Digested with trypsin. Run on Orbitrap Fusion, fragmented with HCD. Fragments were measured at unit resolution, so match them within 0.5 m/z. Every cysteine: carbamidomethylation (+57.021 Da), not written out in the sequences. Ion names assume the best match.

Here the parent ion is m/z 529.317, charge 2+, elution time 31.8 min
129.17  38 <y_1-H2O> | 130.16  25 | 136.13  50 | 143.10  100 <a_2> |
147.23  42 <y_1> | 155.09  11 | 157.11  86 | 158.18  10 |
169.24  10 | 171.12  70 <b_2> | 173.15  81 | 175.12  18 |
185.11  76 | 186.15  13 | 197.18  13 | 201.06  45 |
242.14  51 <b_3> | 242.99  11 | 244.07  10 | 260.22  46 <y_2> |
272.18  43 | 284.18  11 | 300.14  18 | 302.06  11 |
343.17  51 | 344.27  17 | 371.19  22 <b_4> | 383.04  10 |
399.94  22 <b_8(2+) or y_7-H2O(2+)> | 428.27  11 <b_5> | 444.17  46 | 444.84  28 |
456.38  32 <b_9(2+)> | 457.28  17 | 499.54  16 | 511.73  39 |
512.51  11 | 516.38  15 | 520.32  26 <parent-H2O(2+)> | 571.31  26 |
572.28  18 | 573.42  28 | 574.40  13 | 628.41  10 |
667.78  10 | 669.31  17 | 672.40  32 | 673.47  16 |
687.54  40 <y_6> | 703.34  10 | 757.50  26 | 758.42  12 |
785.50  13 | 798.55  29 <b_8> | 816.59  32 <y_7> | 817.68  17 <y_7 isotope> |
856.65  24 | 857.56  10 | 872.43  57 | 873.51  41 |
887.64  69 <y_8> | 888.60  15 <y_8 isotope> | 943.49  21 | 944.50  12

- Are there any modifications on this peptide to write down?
  None to report.

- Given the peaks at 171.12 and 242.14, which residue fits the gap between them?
  The peaks are 71.02 apart, matching alanine (A) with residue mass 71.04.

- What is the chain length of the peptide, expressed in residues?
  Residue count: 10.

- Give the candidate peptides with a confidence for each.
  GLAEGKIELK (prob. 99%)

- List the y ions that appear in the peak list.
  y1, y2, y6, y7 and y8.

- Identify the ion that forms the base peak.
  m/z 143.10: a_2, the first 2 residues (GL), charge 1+, minus CO.

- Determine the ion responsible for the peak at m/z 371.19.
  m/z 371.19 is due to b_4, that is, the first 4 residues (GLAE), charge 1+.